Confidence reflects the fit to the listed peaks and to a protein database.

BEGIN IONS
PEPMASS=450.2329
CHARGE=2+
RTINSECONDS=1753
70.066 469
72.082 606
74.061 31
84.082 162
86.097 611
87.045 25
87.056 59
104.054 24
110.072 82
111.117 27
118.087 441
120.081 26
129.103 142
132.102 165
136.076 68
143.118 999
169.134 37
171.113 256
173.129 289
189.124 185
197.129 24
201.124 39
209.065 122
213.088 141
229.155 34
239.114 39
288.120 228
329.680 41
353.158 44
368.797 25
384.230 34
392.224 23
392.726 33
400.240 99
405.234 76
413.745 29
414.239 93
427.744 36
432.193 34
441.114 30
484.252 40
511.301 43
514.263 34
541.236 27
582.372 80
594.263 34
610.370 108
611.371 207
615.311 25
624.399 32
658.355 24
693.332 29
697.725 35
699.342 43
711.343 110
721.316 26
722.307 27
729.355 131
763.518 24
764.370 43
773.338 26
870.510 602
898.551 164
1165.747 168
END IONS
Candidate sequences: {"GLNTHTSAV": "99%"}
Calculated mass: 898.4508 Da
Intensity explained: 47%
Bonds covered: 5 of 8
Protein match: Krueppel-like factor 5 (KLF5, Q13887)
Location: 262-270
Protein's organism: Homo sapiens
Order taken from the database: G1-L2, H5-S7
Assigned peaks: y1 118.087 | y2 189.124 | y5 514.263 | y6 615.311 | y7 729.355 | b2 171.113 | b7 711.343 | b7-H2O 693.332 | b8-H2O 764.370 | a2 143.118 | int TH 239.114 | int NTH 353.158 | imm V 72.082 | imm T 74.061 | imm L/I 86.097 | imm N 87.056 | imm H 110.072

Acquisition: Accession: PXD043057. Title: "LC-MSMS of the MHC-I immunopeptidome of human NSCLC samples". Sample species: Homo sapiens. Proteogenomic study of the MHC class I immunopeptidome of primary non-small cell lung cancer tumors, using sample-specific RNA-seq databases to identify MHC I-associated peptides and classify them as mutated or unmutated tumor antigens. All runs are tumor samples from individual patients, some injected twice, with no treatment or control groups. Sample conditions: material: lung tumor tissue; clinical group: non-small cell lung carcinoma; extract: MHC class I immunoprecipitation (W6/32), eluted peptides. Data were acquired on peptides that had not been treated with a protease. The spectra were recorded on orbitrap.